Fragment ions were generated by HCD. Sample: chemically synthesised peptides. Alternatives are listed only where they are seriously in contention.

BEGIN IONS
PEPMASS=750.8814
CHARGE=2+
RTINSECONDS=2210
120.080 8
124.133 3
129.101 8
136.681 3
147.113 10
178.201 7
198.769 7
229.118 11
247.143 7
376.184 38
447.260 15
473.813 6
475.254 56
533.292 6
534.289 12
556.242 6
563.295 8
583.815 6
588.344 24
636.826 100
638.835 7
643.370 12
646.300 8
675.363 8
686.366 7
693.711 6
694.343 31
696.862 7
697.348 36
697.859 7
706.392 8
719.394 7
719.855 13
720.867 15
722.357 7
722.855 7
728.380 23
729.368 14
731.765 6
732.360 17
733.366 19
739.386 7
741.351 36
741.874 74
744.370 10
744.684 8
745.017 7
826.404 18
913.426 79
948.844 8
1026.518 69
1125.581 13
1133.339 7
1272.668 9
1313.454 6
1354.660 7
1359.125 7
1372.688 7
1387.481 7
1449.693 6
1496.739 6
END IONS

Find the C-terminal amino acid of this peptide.
K, that is, lysine.

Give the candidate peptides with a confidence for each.
IDFVISEYGSKDK (very strong)

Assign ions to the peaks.
120.080 is immonium F, 129.101 is y1-H2O, 147.113 is y1, 229.118 is b2, 247.143 is internal FV, 376.184 is b3, 447.260 is a4, 475.254 is b4, 534.289 is y5, 563.295 is y10^2+, 588.344 is b5, 636.826 is y11^2+, 675.363 is b6, 694.343 is y12^2+, 697.348 is y6, 741.874 is precursor-H2O^2+, 826.404 is y7, 913.426 is y8, 1026.518 is y9, 1125.581 is y10, 1272.668 is y11, 1354.660 is b12

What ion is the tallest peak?
m/z 636.826 is y11^2+: the last 11 residues (FVISEYGSKDK), charge 2+.

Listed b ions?
b2, b3, b4, b5, b6 and b12.

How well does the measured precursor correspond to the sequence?
Computed m/z 750.8827, giving -1.7 ppm error.